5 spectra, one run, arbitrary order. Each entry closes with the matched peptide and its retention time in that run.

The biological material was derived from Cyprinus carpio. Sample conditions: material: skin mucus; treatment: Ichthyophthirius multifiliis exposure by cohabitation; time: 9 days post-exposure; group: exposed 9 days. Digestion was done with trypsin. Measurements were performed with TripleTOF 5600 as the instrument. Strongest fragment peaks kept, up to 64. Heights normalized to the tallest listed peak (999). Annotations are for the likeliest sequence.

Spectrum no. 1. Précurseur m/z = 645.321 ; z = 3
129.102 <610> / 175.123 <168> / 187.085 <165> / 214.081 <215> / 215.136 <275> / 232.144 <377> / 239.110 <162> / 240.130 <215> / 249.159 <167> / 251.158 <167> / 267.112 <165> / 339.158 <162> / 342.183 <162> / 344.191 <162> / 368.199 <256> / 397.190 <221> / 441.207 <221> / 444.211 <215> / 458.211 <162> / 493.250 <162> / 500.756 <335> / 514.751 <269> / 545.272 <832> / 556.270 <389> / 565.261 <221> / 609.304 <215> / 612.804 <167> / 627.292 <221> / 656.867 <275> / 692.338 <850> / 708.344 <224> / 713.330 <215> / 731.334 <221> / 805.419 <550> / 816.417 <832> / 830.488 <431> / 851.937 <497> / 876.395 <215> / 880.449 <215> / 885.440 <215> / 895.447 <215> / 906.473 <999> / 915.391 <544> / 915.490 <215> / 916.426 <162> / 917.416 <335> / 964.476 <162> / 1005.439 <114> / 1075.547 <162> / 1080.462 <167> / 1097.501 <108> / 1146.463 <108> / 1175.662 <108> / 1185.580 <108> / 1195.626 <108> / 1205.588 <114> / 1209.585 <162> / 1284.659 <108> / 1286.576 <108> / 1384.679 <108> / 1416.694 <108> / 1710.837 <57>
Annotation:
- 232.144: y2
- 545.272: y5
- 692.338: y6
- 805.419: y7
- 906.473: y8
- 656.867: y11 2+
- 816.417: y14 2+
- 851.937: y15 2+
- 895.447: y16 2+
- 915.391: b9
- 458.211: b9 2+
- 514.751: b10 2+
- 441.207: y4-NH3
- 214.081: b3-H2O
- 556.270: b11-H2O 2+
- 612.804: b12-H2O 2+
Matches:
  GSSAGFDRHITIFSPEGR, very high, 99%
RT: 40.4 min

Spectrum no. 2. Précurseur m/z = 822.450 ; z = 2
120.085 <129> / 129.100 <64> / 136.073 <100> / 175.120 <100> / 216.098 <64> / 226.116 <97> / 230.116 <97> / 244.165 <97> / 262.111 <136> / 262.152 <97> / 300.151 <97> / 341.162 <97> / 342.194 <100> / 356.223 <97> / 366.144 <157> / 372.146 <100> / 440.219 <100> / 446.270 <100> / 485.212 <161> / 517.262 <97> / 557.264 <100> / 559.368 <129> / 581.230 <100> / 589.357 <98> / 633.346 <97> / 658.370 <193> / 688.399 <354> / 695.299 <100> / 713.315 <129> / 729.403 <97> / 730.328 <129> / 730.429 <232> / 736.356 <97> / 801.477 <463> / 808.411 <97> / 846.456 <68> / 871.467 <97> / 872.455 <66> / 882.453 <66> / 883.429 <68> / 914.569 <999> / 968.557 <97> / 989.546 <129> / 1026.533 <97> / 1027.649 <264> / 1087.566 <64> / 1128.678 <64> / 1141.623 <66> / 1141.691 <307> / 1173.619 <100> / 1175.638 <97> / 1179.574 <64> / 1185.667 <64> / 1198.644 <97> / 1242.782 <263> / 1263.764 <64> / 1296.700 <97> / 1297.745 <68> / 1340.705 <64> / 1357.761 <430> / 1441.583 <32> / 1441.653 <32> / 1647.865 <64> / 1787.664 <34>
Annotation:
- 175.120: y1
- 262.152: y2
- 446.270: y4
- 688.399: y6
- 801.477: y7
- 914.569: y8
- 1027.649: y9
- 1141.691: y10
- 1357.761: y12
- 730.328: b8
- 1198.644: b12
- 713.315: b8-NH3
- 216.098: internal-TN
Matches:
  GAGTDTNILIEILASR, very high, 99%
RT: 95.8 min

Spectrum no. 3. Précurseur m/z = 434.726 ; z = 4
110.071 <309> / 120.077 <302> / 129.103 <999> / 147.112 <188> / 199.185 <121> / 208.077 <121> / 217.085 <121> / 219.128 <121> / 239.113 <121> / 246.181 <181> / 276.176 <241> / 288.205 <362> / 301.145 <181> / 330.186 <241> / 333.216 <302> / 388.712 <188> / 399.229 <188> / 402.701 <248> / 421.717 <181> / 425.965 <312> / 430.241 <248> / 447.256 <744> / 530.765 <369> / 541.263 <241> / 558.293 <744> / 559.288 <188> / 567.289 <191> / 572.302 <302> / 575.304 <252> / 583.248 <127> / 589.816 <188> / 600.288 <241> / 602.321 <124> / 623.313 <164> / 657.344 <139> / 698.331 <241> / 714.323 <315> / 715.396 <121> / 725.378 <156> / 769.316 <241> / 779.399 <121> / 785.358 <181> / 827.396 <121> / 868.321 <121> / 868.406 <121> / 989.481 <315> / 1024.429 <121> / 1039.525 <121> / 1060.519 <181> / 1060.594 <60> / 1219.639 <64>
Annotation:
- 147.112: y1
- 246.181: y2
- 333.216: y3
- 447.256: y4
- 575.304: y5
- 402.701: b6 2+
- 989.481: b9
- 1060.519: b10
- 530.765: b10 2+
- 129.103: y1-H2O
- 558.293: y5-NH3
- 110.071: H immonium
Matches:
  FKVEYHAGGATQNSVK, very high, 99%
RT: 16.9 min

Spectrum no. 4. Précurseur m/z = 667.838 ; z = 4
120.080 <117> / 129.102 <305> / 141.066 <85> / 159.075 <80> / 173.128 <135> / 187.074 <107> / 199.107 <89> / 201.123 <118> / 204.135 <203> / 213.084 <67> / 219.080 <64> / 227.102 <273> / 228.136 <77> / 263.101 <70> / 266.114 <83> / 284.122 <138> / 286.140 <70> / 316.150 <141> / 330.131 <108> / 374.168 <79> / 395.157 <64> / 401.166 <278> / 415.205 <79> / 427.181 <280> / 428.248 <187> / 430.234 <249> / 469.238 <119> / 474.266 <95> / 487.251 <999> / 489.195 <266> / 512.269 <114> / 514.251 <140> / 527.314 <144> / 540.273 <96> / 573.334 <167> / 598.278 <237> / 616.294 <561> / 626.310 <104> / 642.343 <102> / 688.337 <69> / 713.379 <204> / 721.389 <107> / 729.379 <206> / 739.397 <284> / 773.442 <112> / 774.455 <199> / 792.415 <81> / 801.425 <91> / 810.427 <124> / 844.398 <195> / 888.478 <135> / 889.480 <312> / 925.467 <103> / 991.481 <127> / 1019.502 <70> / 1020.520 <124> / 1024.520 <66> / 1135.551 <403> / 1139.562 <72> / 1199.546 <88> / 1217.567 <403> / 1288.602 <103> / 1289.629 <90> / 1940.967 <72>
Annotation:
- 204.135: y2
- 430.234: y4
- 487.251: y5
- 616.294: y6
- 729.379: y7
- 844.398: y8
- 991.481: y9
- 1217.567: y11
- 1288.602: y12
- 187.074: b2
- 286.140: b3
- 401.166: b4
- 514.251: b5
- 642.343: b6
- 713.379: b7
- 810.427: b8
- 925.467: b9
- 1024.520: b10
- 1139.562: b11
- 129.102: y1-H2O
- 316.150: y3-NH3
- 469.238: y5-H2O
- 598.278: y6-H2O
- 1199.546: y11-H2O
- 792.415: b8-H2O
- 159.075: a2
- 199.107: internal-PE-CO
- 227.102: internal-PE
- 263.101: internal-FD
- 284.122: internal-APD
- 330.131: internal-DVD
- 427.181: internal-PDVD
- 428.248: internal-DIKA
- 489.195: internal-PEFD
- 120.080: F immonium
Matches:
  ADVDIKAPDVDIKAPEFDIEGPEGK, very high, 99%
RT: 68.8 min

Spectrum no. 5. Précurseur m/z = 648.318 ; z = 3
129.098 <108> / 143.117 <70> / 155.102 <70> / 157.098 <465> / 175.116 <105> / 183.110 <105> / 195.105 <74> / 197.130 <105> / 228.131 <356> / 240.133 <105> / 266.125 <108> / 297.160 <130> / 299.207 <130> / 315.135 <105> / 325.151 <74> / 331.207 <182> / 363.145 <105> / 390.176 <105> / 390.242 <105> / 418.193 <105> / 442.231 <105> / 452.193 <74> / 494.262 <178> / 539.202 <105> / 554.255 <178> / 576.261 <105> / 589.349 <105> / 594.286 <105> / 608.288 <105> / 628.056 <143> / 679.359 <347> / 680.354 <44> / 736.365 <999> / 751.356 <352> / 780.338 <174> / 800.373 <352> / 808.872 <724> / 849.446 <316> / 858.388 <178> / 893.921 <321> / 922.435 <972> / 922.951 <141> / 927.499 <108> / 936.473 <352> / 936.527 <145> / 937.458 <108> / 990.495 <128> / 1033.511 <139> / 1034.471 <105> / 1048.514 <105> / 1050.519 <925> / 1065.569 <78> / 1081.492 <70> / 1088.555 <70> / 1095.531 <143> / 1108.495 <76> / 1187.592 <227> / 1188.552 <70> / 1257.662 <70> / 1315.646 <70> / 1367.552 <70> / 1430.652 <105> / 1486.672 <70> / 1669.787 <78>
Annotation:
- 175.116: y1
- 331.207: y3
- 494.262: y4
- 679.359: y6
- 736.365: y7
- 849.446: y8
- 936.473: y9
- 1050.519: y10
- 1187.592: y11
- 594.286: y11 2+
- 1315.646: y12
- 1430.652: y13
- 751.356: y14 2+
- 808.872: y15 2+
- 858.388: y16 2+
- 893.921: y17 2+
- 922.435: y18 2+
- 157.098: b2
- 228.131: b3
- 442.231: b5
- 1669.787: b17
- 1033.511: y10-NH3
- 800.373: y15-NH3 2+
- 266.125: internal-QH
Matches:
  VGAVDADQHNSLGGQYGVR, very high, 99%
RT: 27.4 min